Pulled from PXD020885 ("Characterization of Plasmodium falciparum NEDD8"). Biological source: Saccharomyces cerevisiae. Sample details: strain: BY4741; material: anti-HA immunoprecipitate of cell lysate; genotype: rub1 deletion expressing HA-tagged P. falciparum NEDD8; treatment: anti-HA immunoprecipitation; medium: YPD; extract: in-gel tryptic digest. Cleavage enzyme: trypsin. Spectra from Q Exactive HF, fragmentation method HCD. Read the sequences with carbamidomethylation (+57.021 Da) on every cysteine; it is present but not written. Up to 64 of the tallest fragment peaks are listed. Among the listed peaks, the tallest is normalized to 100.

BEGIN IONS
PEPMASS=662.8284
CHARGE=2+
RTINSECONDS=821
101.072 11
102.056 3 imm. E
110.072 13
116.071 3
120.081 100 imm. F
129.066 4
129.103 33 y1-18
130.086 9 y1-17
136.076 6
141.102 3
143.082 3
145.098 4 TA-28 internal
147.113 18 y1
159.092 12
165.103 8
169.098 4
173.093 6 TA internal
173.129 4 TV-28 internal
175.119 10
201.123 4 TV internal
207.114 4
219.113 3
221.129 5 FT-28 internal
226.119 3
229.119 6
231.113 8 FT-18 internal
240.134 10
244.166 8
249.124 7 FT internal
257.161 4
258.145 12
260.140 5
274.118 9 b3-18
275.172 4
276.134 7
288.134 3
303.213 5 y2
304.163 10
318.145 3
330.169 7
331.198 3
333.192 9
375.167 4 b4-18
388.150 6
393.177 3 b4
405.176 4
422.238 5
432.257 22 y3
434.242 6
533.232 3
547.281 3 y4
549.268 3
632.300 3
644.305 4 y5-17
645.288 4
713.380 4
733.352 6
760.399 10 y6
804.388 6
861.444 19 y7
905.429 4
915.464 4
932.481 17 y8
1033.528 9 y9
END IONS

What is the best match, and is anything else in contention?
GSFTATVNDERK (99%)

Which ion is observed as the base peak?
m/z 120.081 represents imm. F, namely the immonium ion of phenylalanine.